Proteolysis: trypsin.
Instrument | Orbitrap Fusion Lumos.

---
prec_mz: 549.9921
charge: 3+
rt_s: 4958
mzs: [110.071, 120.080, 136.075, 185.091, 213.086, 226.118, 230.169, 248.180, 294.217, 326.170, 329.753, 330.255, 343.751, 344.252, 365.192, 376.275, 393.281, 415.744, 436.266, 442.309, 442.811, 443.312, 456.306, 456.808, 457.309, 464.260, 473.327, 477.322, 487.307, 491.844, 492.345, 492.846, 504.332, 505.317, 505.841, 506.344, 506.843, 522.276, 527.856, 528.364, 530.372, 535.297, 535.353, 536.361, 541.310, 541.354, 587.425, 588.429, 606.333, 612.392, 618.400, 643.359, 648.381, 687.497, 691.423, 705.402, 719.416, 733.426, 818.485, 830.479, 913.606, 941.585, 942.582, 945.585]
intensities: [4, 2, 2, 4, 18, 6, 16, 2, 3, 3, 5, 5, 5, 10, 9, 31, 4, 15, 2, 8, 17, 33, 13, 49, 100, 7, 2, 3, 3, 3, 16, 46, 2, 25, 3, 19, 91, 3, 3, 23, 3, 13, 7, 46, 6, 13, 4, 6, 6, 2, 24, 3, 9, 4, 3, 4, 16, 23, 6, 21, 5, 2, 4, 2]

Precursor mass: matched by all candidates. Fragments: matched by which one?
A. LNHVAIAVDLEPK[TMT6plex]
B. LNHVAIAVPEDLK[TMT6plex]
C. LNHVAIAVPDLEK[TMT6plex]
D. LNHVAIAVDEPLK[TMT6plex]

The answer is C.

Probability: 0.99
Assignments:
y_1: 376.275
y_2: 505.317
y_3: 618.400
y_4: 733.426
y_5: 830.479
b_7: 719.416
tag ion: 230.169
y_5++: 415.744
b_5: 535.297
b_3: 365.192
b_6: 648.381
b_4: 464.260
b_8: 818.485
imm H: 110.071
internal PDL: 326.170
y_2-H2O: 487.307
a_7: 691.423
a_4: 436.266